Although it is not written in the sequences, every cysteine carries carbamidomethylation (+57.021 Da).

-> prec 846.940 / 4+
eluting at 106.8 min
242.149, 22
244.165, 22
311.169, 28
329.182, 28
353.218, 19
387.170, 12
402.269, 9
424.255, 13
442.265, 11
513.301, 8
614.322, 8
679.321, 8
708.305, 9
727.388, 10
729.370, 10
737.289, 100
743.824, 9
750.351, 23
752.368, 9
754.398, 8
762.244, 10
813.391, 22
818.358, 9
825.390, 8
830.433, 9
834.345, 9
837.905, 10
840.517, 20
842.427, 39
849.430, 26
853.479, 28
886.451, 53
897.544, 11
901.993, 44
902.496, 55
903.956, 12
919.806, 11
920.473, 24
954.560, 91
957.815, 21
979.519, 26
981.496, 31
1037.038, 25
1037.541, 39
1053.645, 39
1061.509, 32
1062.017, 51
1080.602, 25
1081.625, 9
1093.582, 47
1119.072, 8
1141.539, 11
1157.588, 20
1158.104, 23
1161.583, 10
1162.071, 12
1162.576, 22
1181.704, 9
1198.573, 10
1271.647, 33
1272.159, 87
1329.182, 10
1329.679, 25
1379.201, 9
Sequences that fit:
#1 IGASLADVDPMQLDSSVRFDSVGGLSNHIAALK via the M+1 peak (very likely)
Chemical formula: C146H239N41O49S
Intensity explained: 44%
Bond coverage: 13 of 32
Source protein: ATPase family AAA domain-containing protein 2 (ATAD2, Q6PL18)
Measured neutral mass: 3383.731 Da (M+1 peak)
Peak assignments: 242.149 (b(3)); 311.169 (b(4)-H2O); 329.182 (b(4)); 402.269 (y(4)); 424.255 (b(5)-H2O); 442.265 (b(5)); 513.301 (b(6)); 727.388 (b(8)); 842.427 (b(9)); 853.479 (y(8)); 886.451 (y(25)(3+)); 957.815 (y(27)(3+)); 979.519 (y(19)(2+)); 981.496 (y(28)(3+)); 1037.038 (y(20)(2+)); 1037.541 (y(20)(2+) isotope); 1080.602 (y(11)); 1093.582 (y(21)(2+)); 1157.588 (y(22)(2+)); 1198.573 (b(12)); 1271.647 (y(24)(2+)); 1272.159 (y(24)(2+) isotope); 1329.182 (y(25)(2+)); 1329.679 (y(25)(2+) isotope)

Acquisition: The sample was prepared from Homo sapiens. Sample details: strain: U2OS; treatment: untreated; time: 0 h; extract: His10-SUMO-2 conjugate purification (denaturing). The enzyme used for digestion was trypsin. Note that fragmentation was by HCD.